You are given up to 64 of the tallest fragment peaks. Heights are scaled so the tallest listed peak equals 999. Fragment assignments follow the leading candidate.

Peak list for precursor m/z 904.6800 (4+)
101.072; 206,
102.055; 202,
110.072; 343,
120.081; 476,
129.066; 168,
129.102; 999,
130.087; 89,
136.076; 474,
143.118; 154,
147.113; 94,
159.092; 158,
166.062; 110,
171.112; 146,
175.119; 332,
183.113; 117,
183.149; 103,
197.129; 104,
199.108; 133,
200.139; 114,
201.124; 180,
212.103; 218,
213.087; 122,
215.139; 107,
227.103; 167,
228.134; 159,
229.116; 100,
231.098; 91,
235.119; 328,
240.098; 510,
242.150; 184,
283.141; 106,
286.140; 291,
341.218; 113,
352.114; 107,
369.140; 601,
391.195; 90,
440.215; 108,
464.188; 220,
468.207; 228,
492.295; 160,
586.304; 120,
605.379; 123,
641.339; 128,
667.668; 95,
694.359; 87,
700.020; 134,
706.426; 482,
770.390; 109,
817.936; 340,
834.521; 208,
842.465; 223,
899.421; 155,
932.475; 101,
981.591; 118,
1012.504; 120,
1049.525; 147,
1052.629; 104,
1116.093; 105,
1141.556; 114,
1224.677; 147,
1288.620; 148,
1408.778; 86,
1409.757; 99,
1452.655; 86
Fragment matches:
- 369.140: b3-H2O
- 240.098: b2-H2O
- 706.426: y6
- 120.081: Imm-F
- 110.072: Imm-H
- 817.936: y15^2
- 175.119: y1
- 235.119: internal-PH
- 468.207: b4-H2O
- 464.188: internal-DPHN
- 212.103: internal-PN
- 834.521: y7
- 101.072: Imm-Q
- 102.055: a1
- 492.295: y4
- 159.092: Imm-W
- 143.118: internal-VA-CO
- 1224.677: y11
- 1049.525: y19^2
- 171.112: internal-VA
- 700.020: y19^3
- 605.379: y5
- 213.087: internal-DP
- 981.591: y8
- 215.139: internal-TL
- 283.141: internal-PNA
- 197.129: internal-TL-H2O
- 1052.629: y9
- 932.475: y17^2
- 667.668: y18^3
- 231.098: internal-ET
Candidate: Q(deam)QEVETELKMWDPHNDPNAQGDAFKTLFVAR (prob. 0.75) or QQEVETELKMWDPHNDPNAQGDAFKTLFVAR with an M+1 precursor (prob. 0.10) or QQ(deam)EVETELKMWDPHNDPNAQGDAFKTLFVAR (prob. 0.05)
From protein: U1 small nuclear ribonucleoprotein 70 kDa (SNRNP70, P08621); Location: 79-109; Protein's organism: Homo sapiens

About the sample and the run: Species of origin: Homo sapiens. Sample conditions: material: peripheral blood mononuclear cells; treatment: inflammatory stimulation; extract: nuclear proteins; method: Q Exactive LC-MS/MS. Proteolytic enzyme: trypsin. Fragmentation was done with HCD.